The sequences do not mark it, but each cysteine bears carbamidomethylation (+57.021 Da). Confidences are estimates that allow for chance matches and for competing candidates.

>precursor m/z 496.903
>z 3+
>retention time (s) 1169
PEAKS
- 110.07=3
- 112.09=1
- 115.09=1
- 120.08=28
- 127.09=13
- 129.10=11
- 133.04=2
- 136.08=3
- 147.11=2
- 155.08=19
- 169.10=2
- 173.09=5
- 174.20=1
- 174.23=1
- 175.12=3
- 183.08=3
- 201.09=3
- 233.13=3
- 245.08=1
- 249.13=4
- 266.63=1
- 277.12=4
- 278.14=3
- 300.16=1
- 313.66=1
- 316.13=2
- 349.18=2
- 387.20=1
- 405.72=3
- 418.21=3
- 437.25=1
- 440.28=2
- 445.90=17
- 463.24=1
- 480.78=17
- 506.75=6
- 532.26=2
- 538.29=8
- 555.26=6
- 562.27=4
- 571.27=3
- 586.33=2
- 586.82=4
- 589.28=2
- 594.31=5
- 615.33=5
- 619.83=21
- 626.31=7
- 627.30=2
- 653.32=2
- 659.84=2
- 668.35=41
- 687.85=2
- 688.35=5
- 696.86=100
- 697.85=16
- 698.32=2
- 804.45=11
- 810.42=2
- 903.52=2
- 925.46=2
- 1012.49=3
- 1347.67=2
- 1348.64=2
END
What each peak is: 175.12 y1 +R, 418.21 y3 +QD, 555.26 y4 +H, 278.14 y4^2, 626.31 y5 +A, 313.66 y5^2, 349.18 y6^2 +A, 810.42 y7 +L, 405.72 y7^2, 925.46 y8 +D, 463.24 y8^2, 1012.49 y9 +S, 506.75 y9^2, 571.27 y10^2 +E, 201.09 b2 +EA, 562.27 y10-H2O^2, 183.08 b2-H2O, 173.09 a2, 110.07 imm. H, 120.08 imm. F
Possible sequences: {"EAFESDLAAHQDR": 0.99}
Elemental formula: C62H93N19O24
Backbone bonds with an ion: 10 of 12
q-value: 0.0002
Measured neutral mass: 1487.687 Da
Termini: one end was not made by the enzyme

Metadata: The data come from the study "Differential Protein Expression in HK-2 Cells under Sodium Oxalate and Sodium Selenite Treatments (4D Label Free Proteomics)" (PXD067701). The analysed material came from Homo sapiens. Sample details: strain: HK-2; material: cells; treatment: sodium oxalate. Proteins were subjected to digestion with trypsin. Instrument and fragmentation method: Q Exactive, HCD.